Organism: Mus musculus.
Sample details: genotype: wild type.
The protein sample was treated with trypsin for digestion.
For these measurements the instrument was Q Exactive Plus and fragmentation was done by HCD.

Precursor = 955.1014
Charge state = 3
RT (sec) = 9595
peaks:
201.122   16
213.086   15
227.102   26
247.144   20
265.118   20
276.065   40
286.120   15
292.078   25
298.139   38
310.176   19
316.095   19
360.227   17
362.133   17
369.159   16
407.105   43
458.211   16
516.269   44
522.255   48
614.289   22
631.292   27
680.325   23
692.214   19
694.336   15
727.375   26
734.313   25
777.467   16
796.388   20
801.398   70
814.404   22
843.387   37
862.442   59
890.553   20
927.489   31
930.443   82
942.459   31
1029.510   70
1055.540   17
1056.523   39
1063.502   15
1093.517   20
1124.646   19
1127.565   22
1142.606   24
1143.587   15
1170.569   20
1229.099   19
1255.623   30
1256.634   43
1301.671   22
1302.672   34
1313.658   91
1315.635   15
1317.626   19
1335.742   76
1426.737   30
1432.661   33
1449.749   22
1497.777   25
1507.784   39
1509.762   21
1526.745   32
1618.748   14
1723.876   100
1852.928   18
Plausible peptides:
- MC(+57.02)DPGMTAFEPEALGNLVEGLDFH(+57.02)R - 70%
Observed mass: 2862.282 Da
What each peak is: 1723.876 (y15), 1313.658 (y11), 930.443 (y7), 1029.510 (y8), 801.398 (y6), 862.442 (y15^2+), 516.269 (y3), 407.105 (b3), 1256.634 (y10), 276.065 (int(C(+57.02)D)), 298.139 (int(PEA)), 1426.737 (y12), 631.292 (y4), 227.102 (int(EP)), 1497.777 (y13), 292.078 (b2), 692.214 (b6), 1229.099 (y22^2+), 1852.928 (y16), 213.086 (int(DP)), 286.120 (int(PGM))